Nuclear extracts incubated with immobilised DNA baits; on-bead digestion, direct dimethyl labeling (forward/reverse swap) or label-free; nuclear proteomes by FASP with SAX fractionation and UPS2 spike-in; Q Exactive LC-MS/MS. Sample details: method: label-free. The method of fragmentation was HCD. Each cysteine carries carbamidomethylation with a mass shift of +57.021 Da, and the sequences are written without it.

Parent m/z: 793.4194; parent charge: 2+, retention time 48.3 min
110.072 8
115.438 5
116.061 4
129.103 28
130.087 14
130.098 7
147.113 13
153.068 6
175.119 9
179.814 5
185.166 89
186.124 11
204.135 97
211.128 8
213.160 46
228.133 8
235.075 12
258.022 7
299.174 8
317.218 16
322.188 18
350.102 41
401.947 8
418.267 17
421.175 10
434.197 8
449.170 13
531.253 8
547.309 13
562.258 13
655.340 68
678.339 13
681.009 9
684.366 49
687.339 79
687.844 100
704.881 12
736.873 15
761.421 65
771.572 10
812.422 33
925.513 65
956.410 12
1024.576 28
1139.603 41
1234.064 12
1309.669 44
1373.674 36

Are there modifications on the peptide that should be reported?
Yes, namely oxidation on M4.

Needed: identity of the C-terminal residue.
Lysine (K)

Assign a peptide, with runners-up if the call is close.
1) IVSM(+15.99)DVIQHETIGK, 0.99

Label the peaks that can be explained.
147.113 [y1]; 204.135 [y2]; 317.218 [y3]; 418.267 [y4]; 547.309 [y5]; 684.366 [y6]; 812.422 [y7]; 925.513 [y8]; 1024.576 [y9]; 1139.603 [y10]; 1373.674 [y12]; 687.339 [y12++]; 736.873 [y13++]; 213.160 [b2]; 562.258 [b5]; 129.103 [y1-H2O]; 130.087 [y1-NH3]; 186.124 [y2-H2O]; 1309.669 [y12-CH4SO]; 655.340 [y12-CH4SO++]; 678.339 [y12-H2O++]; 185.166 [a2]; 761.421 [precursor-CH4SO++]; 235.075 [int SM(+15.99)]; 350.102 [int SM(+15.99)D]; 449.170 [int VSM(+15.99)D]; 110.072 [Imm-H]; 687.844 [y12++ isotope]

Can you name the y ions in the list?
y1, y2, y3, y4, y5, y6, y7, y8, y9, y10, y12 and y13.

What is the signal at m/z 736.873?
At m/z 736.873 the ion is y13++, which denotes the last 13 residues (VSMDVIQHETIGK), charge 2+.

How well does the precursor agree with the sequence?
The theoretical value, m/z 793.4163, yields a relative error of +3.8 ppm.

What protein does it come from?
X-ray repair cross-complementing protein 5 (XRCC5, P13010), residues 112 to 125.